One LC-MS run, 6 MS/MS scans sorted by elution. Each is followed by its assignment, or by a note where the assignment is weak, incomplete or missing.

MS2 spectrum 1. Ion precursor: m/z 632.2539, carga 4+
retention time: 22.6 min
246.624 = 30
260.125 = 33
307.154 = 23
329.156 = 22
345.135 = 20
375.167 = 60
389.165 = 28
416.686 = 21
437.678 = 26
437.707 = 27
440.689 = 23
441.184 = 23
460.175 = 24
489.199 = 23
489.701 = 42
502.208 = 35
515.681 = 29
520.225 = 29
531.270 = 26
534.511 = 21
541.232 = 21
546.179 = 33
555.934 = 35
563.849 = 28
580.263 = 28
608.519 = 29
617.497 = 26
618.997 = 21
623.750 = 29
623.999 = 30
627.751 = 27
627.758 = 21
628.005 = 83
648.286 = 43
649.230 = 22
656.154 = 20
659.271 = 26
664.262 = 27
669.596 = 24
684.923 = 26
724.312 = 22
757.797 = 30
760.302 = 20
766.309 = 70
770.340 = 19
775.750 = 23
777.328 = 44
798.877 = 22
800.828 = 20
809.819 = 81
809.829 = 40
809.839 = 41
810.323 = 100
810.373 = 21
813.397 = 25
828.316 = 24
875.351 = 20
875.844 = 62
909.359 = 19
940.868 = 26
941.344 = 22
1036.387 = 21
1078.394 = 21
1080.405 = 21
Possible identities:
1) AHHSSQEMSSEYREY[Phospho]ADSFGK (confidence 60%)
2) AHHSSQEMSSEY[Phospho]REYADSFGK (confidence 30%)
Species: Homo sapiens; Neutral mass: 2524.986 Da
Assignments under the best match:
246.624 = 30 ?
260.125 = 33 ?
307.154 = 23 ?
329.156 = 22 ?
345.135 = 20 ?
375.167 = 60 ?
389.165 = 28 b7++
416.686 = 21 ?
437.678 = 26 ?
437.707 = 27 ?
440.689 = 23 ?
441.184 = 23 ?
460.175 = 24 ?
489.199 = 23 b9-H2O++
489.701 = 42 ?
502.208 = 35 b5-H2O+
515.681 = 29 ?
520.225 = 29 b5+
531.270 = 26 ?
534.511 = 21 ?
541.232 = 21 ?
546.179 = 33 ?
555.934 = 35 ?
563.849 = 28 ?
580.263 = 28 ?
608.519 = 29 ?
617.497 = 26 ?
618.997 = 21 ?
623.750 = 29 ?
623.999 = 30 ?
627.751 = 27 parent-H2O++++
627.758 = 21 ?
628.005 = 83 parent-NH3++++
648.286 = 43 b6+
649.230 = 22 ?
656.154 = 20 ?
659.271 = 26 ?
664.262 = 27 ?
669.596 = 24 y16+++
684.923 = 26 ?
724.312 = 22 ?
757.797 = 30 y12-NH3++
760.302 = 20 b7-NH3+
766.309 = 70 y12++
770.340 = 19 ?
775.750 = 23 ?
777.328 = 44 b7+
798.877 = 22 ?
800.828 = 20 y13-H2O++
809.819 = 81 ?
809.829 = 40 y13++
809.839 = 41 ?
810.323 = 100 ?
810.373 = 21 ?
813.397 = 25 ?
828.316 = 24 ?
875.351 = 20 y14++
875.844 = 62 ?
909.359 = 19 ?
940.868 = 26 ?
941.344 = 22 ?
1036.387 = 21 b17-NH3++
1078.394 = 21 ?
1080.405 = 21 ?

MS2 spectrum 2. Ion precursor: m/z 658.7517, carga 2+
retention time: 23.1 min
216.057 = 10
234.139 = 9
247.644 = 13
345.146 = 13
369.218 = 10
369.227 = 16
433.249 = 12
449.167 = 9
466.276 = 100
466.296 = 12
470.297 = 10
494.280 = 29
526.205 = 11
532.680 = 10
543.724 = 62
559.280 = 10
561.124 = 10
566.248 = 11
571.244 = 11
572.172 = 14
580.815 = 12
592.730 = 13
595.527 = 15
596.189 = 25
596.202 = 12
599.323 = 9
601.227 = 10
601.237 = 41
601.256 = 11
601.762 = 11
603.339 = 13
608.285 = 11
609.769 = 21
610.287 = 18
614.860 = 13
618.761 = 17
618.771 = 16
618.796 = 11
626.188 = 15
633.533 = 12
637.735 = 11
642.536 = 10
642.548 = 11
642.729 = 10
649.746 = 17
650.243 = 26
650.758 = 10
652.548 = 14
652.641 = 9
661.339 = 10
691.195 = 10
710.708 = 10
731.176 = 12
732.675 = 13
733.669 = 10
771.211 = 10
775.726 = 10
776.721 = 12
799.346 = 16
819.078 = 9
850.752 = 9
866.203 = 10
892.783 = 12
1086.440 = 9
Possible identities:
1) DDSY[Phospho]FDRYR (confidence 95%)
Species: Homo sapiens; Neutral mass: 1315.489 Da
Assignments:
216.057 = 10 ?
234.139 = 9 ?
247.644 = 13 ?
345.146 = 13 ?
369.218 = 10 ?
369.227 = 16 ?
433.249 = 12 ?
449.167 = 9 ?
466.276 = 100 ?
466.296 = 12 ?
470.297 = 10 ?
494.280 = 29 y3+
526.205 = 11 ?
532.680 = 10 ?
543.724 = 62 y7++
559.280 = 10 ?
561.124 = 10 b4+
566.248 = 11 ?
571.244 = 11 ?
572.172 = 14 ?
580.815 = 12 ?
592.730 = 13 ?
595.527 = 15 ?
596.189 = 25 ?
596.202 = 12 ?
599.323 = 9 ?
601.227 = 10 ?
601.237 = 41 y8++
601.256 = 11 ?
601.762 = 11 ?
603.339 = 13 ?
608.285 = 11 ?
609.769 = 21 ?
610.287 = 18 ?
614.860 = 13 ?
618.761 = 17 ?
618.771 = 16 ?
618.796 = 11 ?
626.188 = 15 ?
633.533 = 12 ?
637.735 = 11 ?
642.536 = 10 ?
642.548 = 11 ?
642.729 = 10 ?
649.746 = 17 parent-H2O++
650.243 = 26 parent-NH3++
650.758 = 10 ?
652.548 = 14 ?
652.641 = 9 ?
661.339 = 10 ?
691.195 = 10 ?
710.708 = 10 ?
731.176 = 12 ?
732.675 = 13 ?
733.669 = 10 ?
771.211 = 10 ?
775.726 = 10 ?
776.721 = 12 ?
799.346 = 16 ?
819.078 = 9 ?
850.752 = 9 ?
866.203 = 10 ?
892.783 = 12 ?
1086.440 = 9 y7+

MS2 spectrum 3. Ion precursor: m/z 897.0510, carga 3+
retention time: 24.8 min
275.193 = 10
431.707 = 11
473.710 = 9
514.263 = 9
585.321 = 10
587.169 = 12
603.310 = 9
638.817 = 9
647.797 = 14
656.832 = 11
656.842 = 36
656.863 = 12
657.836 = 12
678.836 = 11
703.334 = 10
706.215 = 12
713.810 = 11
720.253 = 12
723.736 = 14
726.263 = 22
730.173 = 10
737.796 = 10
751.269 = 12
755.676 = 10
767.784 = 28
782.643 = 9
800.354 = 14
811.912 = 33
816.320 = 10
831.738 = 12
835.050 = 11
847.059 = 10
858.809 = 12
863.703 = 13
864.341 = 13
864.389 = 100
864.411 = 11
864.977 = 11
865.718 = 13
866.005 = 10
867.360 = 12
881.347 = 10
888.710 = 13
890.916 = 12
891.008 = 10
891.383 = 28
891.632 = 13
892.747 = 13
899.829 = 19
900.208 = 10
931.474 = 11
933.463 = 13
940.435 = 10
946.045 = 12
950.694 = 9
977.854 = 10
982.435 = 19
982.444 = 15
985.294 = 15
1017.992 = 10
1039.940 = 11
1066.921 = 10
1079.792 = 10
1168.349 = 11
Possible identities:
1) TRS[Phospho]WDSSS[Phospho]PVDRPEPEAASPTTR (confidence 40%)
2) T[Phospho]RSWDSSS[Phospho]PVDRPEPEAASPTTR (confidence 5%)
3) another sequence or form (confidence 55%)
Neutral mass: 2688.131 Da
Assignments under the best match:
275.193 = 10 ?
431.707 = 11 ?
473.710 = 9 ?
514.263 = 9 ?
585.321 = 10 ?
587.169 = 12 ?
603.310 = 9 ?
638.817 = 9 ?
647.797 = 14 ?
656.832 = 11 ?
656.842 = 36 ?
656.863 = 12 ?
657.836 = 12 ?
678.836 = 11 ?
703.334 = 10 ?
706.215 = 12 ?
713.810 = 11 ?
720.253 = 12 ?
723.736 = 14 ?
726.263 = 22 b5+
730.173 = 10 ?
737.796 = 10 ?
751.269 = 12 ?
755.676 = 10 ?
767.784 = 28 b12++
782.643 = 9 ?
800.354 = 14 ?
811.912 = 33 y15++
816.320 = 10 b13++
831.738 = 12 ?
835.050 = 11 ?
847.059 = 10 ?
858.809 = 12 ?
863.703 = 13 ?
864.341 = 13 ?
864.389 = 100 parent-H3PO4+++
864.411 = 11 ?
864.977 = 11 ?
865.718 = 13 ?
866.005 = 10 ?
867.360 = 12 ?
881.347 = 10 ?
888.710 = 13 ?
890.916 = 12 ?
891.008 = 10 ?
891.383 = 28 parent-NH3+++
891.632 = 13 ?
892.747 = 13 ?
899.829 = 19 ?
900.208 = 10 ?
931.474 = 11 ?
933.463 = 13 y18-H3PO4++
940.435 = 10 ?
946.045 = 12 ?
950.694 = 9 ?
977.854 = 10 ?
982.435 = 19 ?
982.444 = 15 y18++
985.294 = 15 ?
1017.992 = 10 ?
1039.940 = 11 ?
1066.921 = 10 ?
1079.792 = 10 ?
1168.349 = 11 ?

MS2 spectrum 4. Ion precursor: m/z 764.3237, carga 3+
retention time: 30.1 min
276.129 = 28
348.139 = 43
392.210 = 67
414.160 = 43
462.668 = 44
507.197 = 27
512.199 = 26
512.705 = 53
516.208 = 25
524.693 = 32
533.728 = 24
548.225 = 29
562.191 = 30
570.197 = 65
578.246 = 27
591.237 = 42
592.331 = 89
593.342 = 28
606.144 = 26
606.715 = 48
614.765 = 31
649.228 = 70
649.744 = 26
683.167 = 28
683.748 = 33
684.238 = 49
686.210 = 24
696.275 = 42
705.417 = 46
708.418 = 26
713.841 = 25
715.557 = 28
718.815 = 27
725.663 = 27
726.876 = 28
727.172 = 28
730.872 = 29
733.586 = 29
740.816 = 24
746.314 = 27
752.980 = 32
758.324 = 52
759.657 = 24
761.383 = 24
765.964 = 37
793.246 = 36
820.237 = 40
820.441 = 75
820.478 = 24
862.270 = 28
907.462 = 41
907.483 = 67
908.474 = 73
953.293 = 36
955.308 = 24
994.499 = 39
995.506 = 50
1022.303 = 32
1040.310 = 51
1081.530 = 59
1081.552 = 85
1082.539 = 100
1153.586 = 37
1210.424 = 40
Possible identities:
1) KGSS[Phospho]S[Phospho]SVC[Carbamidomethyl]SVASSSDISLGSTK (confidence 20%)
2) KGS[Phospho]SS[Phospho]SVC[Carbamidomethyl]SVASSSDISLGSTK (confidence 15%)
3) KGS[Phospho]S[Phospho]SSVC[Carbamidomethyl]SVASSSDISLGSTK (confidence 15%)
4) KGSSS[Phospho]S[Phospho]VC[Carbamidomethyl]SVASSSDISLGSTK (confidence 15%)
5) another sequence or form (confidence 35%)
Neutral mass: 2289.949 Da
Assignments under the best match:
276.129 = 28 ?
348.139 = 43 b7-H3PO4++
392.210 = 67 y4+
414.160 = 43 ?
462.668 = 44 ?
507.197 = 27 ?
512.199 = 26 ?
512.705 = 53 ?
516.208 = 25 ?
524.693 = 32 ?
533.728 = 24 ?
548.225 = 29 ?
562.191 = 30 ?
570.197 = 65 b10++
578.246 = 27 ?
591.237 = 42 ?
592.331 = 89 y6+
593.342 = 28 ?
606.144 = 26 ?
606.715 = 48 ?
614.765 = 31 ?
649.228 = 70 b12++
649.744 = 26 ?
683.167 = 28 ?
683.748 = 33 b13-H2O++
684.238 = 49 b13-NH3++
686.210 = 24 ?
696.275 = 42 ?
705.417 = 46 y7+
708.418 = 26 ?
713.841 = 25 ?
715.557 = 28 ?
718.815 = 27 ?
725.663 = 27 ?
726.876 = 28 ?
727.172 = 28 ?
730.872 = 29 ?
733.586 = 29 ?
740.816 = 24 ?
746.314 = 27 ?
752.980 = 32 ?
758.324 = 52 parent-H2O+++
759.657 = 24 ?
761.383 = 24 ?
765.964 = 37 ?
793.246 = 36 b7+
820.237 = 40 ?
820.441 = 75 y8+
820.478 = 24 ?
862.270 = 28 ?
907.462 = 41 ?
907.483 = 67 y9+
908.474 = 73 ?
953.293 = 36 b8+
955.308 = 24 ?
994.499 = 39 y10+
995.506 = 50 ?
1022.303 = 32 b9-H2O+
1040.310 = 51 b9+
1081.530 = 59 y11+
1081.552 = 85 ?
1082.539 = 100 ?
1153.586 = 37 ?
1210.424 = 40 b11+

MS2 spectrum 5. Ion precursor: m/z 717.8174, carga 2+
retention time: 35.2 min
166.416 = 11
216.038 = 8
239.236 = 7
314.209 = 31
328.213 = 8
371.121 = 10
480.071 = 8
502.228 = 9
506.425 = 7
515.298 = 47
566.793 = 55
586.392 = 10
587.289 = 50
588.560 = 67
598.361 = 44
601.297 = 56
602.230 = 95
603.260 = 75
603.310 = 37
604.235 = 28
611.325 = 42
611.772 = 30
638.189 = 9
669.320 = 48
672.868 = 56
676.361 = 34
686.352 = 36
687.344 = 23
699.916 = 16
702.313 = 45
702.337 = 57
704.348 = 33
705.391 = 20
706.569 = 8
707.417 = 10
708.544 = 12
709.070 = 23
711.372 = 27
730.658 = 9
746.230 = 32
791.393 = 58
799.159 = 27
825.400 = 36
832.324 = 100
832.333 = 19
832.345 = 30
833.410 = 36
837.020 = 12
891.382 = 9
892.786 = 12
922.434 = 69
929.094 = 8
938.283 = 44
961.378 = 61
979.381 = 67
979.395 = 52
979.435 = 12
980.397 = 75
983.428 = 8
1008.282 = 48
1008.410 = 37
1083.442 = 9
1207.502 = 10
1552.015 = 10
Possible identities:
1) IDNIFTEPY[Phospho]SR (confidence 90%)
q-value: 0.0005; Species: Homo sapiens; Neutral mass: 1433.620 Da
Assignments:
166.416 = 11 ?
216.038 = 8 ?
239.236 = 7 ?
314.209 = 31 ?
328.213 = 8 ?
371.121 = 10 ?
480.071 = 8 ?
502.228 = 9 ?
506.425 = 7 ?
515.298 = 47 ?
566.793 = 55 ?
586.392 = 10 ?
587.289 = 50 ?
588.560 = 67 ?
598.361 = 44 ?
601.297 = 56 ?
602.230 = 95 y4+
603.260 = 75 ?
603.310 = 37 b5+
604.235 = 28 ?
611.325 = 42 ?
611.772 = 30 ?
638.189 = 9 ?
669.320 = 48 ?
672.868 = 56 ?
676.361 = 34 a6+
686.352 = 36 b6-H2O+
687.344 = 23 b6-NH3+
699.916 = 16 ?
702.313 = 45 ?
702.337 = 57 ?
704.348 = 33 b6+
705.391 = 20 ?
706.569 = 8 ?
707.417 = 10 ?
708.544 = 12 ?
709.070 = 23 ?
711.372 = 27 ?
730.658 = 9 ?
746.230 = 32 ?
791.393 = 58 ?
799.159 = 27 ?
825.400 = 36 ?
832.324 = 100 y6+
832.333 = 19 ?
832.345 = 30 ?
833.410 = 36 b7+
837.020 = 12 ?
891.382 = 9 ?
892.786 = 12 ?
922.434 = 69 ?
929.094 = 8 ?
938.283 = 44 ?
961.378 = 61 y7-H2O+
979.381 = 67 ?
979.395 = 52 y7+
979.435 = 12 ?
980.397 = 75 ?
983.428 = 8 ?
1008.282 = 48 ?
1008.410 = 37 ?
1083.442 = 9 ?
1207.502 = 10 ?
1552.015 = 10 ?

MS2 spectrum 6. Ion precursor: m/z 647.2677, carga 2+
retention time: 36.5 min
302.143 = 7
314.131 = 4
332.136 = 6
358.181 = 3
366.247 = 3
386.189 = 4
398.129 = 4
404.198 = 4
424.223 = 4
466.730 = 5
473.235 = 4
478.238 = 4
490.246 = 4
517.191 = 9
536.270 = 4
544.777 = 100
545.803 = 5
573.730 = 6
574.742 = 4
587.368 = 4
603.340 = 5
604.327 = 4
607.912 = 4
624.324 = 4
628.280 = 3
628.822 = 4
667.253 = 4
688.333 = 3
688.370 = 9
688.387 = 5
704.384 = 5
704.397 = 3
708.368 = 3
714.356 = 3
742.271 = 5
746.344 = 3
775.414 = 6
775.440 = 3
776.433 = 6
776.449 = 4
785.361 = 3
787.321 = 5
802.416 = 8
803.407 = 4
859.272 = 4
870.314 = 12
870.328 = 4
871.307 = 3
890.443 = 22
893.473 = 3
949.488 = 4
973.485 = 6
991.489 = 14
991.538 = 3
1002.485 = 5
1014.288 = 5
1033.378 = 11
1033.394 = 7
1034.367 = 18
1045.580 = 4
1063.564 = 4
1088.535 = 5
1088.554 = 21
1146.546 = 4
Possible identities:
1) FLYY[Phospho]EMGYK (confidence 85%)
2) another sequence or form (confidence 15%)
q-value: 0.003; Species: Homo sapiens; Neutral mass: 1292.521 Da
Assignments:
302.143 = 7 ?
314.131 = 4 ?
332.136 = 6 ?
358.181 = 3 ?
366.247 = 3 ?
386.189 = 4 ?
398.129 = 4 ?
404.198 = 4 ?
424.223 = 4 b3+
466.730 = 5 ?
473.235 = 4 ?
478.238 = 4 ?
490.246 = 4 ?
517.191 = 9 y7++
536.270 = 4 ?
544.777 = 100 ?
545.803 = 5 ?
573.730 = 6 y8++
574.742 = 4 ?
587.368 = 4 ?
603.340 = 5 ?
604.327 = 4 ?
607.912 = 4 ?
624.324 = 4 ?
628.280 = 3 ?
628.822 = 4 ?
667.253 = 4 b4+
688.333 = 3 ?
688.370 = 9 ?
688.387 = 5 ?
704.384 = 5 ?
704.397 = 3 ?
708.368 = 3 ?
714.356 = 3 ?
742.271 = 5 ?
746.344 = 3 ?
775.414 = 6 ?
775.440 = 3 ?
776.433 = 6 ?
776.449 = 4 ?
785.361 = 3 ?
787.321 = 5 ?
802.416 = 8 ?
803.407 = 4 ?
859.272 = 4 ?
870.314 = 12 y6+
870.328 = 4 ?
871.307 = 3 ?
890.443 = 22 ?
893.473 = 3 ?
949.488 = 4 ?
973.485 = 6 ?
991.489 = 14 ?
991.538 = 3 ?
1002.485 = 5 ?
1014.288 = 5 ?
1033.378 = 11 y7+
1033.394 = 7 ?
1034.367 = 18 ?
1045.580 = 4 ?
1063.564 = 4 ?
1088.535 = 5 ?
1088.554 = 21 ?
1146.546 = 4 ?
Apparently also in the isolation window: GFPTDATLDDIK, charge 2, m/z 646.82; its peaks: y5+ 603.340, y6+ 704.384, y8+ 890.443, y9+ 991.489, y10+ 1088.554

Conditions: Sample species: Homo sapiens. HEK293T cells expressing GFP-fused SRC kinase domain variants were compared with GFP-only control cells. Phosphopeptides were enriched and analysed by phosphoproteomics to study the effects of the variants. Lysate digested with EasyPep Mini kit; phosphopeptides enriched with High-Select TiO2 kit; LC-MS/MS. The sample: strain: HEK293T; material: cell lysate; extract: TiO2 phosphopeptide enrichment. Protease for the digest: trypsin.